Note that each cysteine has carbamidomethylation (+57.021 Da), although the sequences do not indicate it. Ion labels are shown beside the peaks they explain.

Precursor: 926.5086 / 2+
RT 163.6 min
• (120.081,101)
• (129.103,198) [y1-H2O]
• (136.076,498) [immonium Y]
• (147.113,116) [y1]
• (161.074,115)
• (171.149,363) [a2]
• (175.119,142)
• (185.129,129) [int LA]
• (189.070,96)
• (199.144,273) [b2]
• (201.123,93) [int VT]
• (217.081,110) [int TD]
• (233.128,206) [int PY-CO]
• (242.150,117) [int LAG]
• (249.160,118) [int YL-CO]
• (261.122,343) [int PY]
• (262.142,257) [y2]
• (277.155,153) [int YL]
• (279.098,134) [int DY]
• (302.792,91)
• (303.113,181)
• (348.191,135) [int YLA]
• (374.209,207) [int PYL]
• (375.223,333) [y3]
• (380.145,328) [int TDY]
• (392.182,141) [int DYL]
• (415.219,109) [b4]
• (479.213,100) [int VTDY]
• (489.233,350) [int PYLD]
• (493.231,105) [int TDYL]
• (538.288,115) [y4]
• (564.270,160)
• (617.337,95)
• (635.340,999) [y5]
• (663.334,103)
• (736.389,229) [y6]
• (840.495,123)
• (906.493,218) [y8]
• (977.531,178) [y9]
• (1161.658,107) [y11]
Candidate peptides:
#1 VVTDYLALAGLTPYLDK (0.99)
Mods: none
Mass error: -0.2 ppm
Explained intensity: 85%
Backbone bonds with an ion: 11 of 16
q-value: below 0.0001
Source protein: Aconitate hydratase (acnA, B4EW11)
Protein positions: 475-491
Organism: Proteus mirabilis
Stretches of unproven order: T3-D4, Y5-L6, A7-L8, G10-L11

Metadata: Organisms in this study: Candida albicans and Proteus mirabilis HI4320. Experimental condition: strain: HI4320; medium: KBM cell culture medium; treatment: none (unconditioned medium); time: 5 h. Digestion protease: trypsin. MS used: Q Exactive HF.